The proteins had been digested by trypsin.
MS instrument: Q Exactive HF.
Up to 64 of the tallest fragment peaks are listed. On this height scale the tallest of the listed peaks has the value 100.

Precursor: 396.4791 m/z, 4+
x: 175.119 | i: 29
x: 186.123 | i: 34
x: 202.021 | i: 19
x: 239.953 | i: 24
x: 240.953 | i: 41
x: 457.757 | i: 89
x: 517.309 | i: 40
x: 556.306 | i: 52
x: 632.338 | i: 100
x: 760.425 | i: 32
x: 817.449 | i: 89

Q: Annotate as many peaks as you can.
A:
m/z 175.119: y1 +R
m/z 517.309: y4 +TQL
m/z 632.338: y5 +D
m/z 760.425: y6 +K
m/z 817.449: y7 +G
m/z 457.757: y8^2+ +P
m/z 556.306: b5
m/z 186.123: internal GK

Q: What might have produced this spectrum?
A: LKQDAIPGKDTQLR 0.99